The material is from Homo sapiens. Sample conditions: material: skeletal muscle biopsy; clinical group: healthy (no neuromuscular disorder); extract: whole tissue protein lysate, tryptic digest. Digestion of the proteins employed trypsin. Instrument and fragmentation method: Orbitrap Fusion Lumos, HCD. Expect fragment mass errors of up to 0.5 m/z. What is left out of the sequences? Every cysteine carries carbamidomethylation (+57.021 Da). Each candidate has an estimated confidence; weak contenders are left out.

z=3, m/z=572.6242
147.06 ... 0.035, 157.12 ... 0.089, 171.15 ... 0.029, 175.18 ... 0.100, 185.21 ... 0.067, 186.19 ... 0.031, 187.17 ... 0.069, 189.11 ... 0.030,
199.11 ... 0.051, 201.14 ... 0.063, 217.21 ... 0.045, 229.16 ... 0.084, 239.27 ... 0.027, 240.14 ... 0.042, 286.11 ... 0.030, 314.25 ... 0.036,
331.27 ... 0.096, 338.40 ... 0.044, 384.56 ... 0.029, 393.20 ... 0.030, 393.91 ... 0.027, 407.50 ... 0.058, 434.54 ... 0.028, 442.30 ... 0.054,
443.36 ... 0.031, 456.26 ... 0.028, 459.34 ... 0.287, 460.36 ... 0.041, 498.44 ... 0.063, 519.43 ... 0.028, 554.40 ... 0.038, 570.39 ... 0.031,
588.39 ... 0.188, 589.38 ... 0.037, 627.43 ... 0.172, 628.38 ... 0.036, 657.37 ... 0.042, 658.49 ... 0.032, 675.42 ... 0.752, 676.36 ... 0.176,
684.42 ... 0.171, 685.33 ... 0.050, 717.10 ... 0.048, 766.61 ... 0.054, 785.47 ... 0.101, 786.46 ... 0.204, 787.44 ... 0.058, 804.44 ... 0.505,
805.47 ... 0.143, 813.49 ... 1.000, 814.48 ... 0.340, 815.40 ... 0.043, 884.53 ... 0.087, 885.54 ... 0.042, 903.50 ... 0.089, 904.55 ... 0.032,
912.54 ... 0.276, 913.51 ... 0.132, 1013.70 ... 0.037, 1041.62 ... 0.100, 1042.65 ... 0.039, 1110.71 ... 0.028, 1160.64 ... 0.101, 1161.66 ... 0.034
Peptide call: VRELEGEVESEQK[+27.9949]R [very likely, 90%]
Modifications: formylation on K13
Formula: C70H118N22O28
Mass error: +1.3 ppm
Bonds covered: 10 of 13
Observed mass: 1714.851 Da
Order not fixed by the main ion series: V1-L4
Fragment assignments:
y1+ 175.18
y2+ 331.27
y3+ 459.34
y4+ 588.39
y5+ 675.42
y6+ 804.44
y7+ 903.50
b4+ 498.44
b5+ 627.43
b6+ 684.42
b7+ 813.49
b8+ 912.54
b9+ 1041.62
y1-H2O+ 157.12
y3-NH3+ 442.30
y4-H2O+ 570.39
y6-H2O+ 786.46
b2-NH3+ 239.27
a7+ 785.47
a8+ 884.53
y3+ M+1 460.36
y4+ M+1 589.38
b5+ M+1 628.38
y5+ M+1 676.36
b6+ M+1 685.33
y6+ M+1 805.47
b7+ M+1 814.48
y7+ M+1 904.55
b8+ M+1 913.51
b9+ M+1 1042.65